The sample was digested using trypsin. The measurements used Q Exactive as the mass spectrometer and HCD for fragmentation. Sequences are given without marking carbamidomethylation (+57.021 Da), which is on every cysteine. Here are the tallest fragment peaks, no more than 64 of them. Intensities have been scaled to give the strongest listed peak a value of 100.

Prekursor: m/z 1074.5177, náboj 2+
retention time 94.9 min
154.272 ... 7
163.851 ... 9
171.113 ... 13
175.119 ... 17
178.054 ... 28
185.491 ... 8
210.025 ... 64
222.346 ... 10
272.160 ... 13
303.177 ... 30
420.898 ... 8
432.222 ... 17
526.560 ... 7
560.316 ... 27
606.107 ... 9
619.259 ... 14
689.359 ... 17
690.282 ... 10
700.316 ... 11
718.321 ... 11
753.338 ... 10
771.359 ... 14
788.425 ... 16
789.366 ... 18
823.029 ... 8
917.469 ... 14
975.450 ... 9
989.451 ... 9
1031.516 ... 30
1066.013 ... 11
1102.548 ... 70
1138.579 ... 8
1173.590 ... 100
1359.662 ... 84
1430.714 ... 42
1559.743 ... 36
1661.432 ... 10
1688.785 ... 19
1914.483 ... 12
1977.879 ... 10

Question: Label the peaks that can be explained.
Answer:
- y1 +R, 175.119
- y2 +Q, 303.177
- y3 +E, 432.222
- y4 +K, 560.316
- y5 +E, 689.359
- y6 +V, 788.425
- y7 +E, 917.469
- y8 +N, 1031.516
- y9 +A, 1102.548
- y10 +A, 1173.590
- y11 +W, 1359.662
- y12 +A, 1430.714
- y13 +E, 1559.743
- y14 +E, 1688.785
- y17^2 +TST, 989.451
- b2 +VA, 171.113
- b3 +T, 272.160
- b7, 718.321
- b8 +A, 789.366
- b9 +W, 975.450
- b7-18, 700.316
- b8-18, 771.359
- precursor-17^2, 1066.013

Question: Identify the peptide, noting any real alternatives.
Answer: VATSTEEAWAANEVEKEQR [high]

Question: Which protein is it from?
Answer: Uncharacterized protein (LtaPh_2209500, A0A640KGX4, Leishmania tarentolae), residues 339 to 357.

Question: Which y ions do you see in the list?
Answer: y1, y2, y3, y4, y5, y6, y7, y8, y9, y10, y11, y12, y13, y14 and y17.

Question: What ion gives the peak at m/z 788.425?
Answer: The annotation at m/z 788.425 is y6, which stands for the last 6 residues (VEKEQR), charge 1+.

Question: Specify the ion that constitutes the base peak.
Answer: The peak at m/z 1173.590 belongs to y10, i.e. the last 10 residues (AANEVEKEQR), charge 1+.